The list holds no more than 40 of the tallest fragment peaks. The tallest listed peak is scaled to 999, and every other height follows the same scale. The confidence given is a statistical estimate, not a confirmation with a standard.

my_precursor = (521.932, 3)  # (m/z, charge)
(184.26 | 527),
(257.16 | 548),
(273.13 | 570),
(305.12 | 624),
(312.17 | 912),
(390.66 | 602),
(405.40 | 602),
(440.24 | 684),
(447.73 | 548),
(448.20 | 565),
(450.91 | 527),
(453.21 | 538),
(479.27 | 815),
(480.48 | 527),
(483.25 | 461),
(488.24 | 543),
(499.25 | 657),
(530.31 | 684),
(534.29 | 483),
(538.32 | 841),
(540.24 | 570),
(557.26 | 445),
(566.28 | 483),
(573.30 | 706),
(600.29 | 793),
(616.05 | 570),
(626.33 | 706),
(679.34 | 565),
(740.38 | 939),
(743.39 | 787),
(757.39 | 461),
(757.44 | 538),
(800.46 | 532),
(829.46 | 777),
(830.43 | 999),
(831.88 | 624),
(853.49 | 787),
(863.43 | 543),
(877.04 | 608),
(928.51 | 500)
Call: AYIAYELNSVQHR (confidence 90%)
Modified residues: none
Molecular formula: C70H106N20O21
Monoisotopic mass: 1562.7841 Da
Backbone bonds with an ion: 4 of 12
Precursor neutral mass: 1562.774 Da
Residues whose order the peaks leave open: A1-L7, S9-V10, H12-R13
Fragment matches:
740.38: y6
312.17: y2
600.29: y10-NH3^2+
626.33: y5
440.24: y3
483.25: y8-NH3^2+

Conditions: The sample analysed here came from Homo sapiens. The proteins were cleaved with trypsin.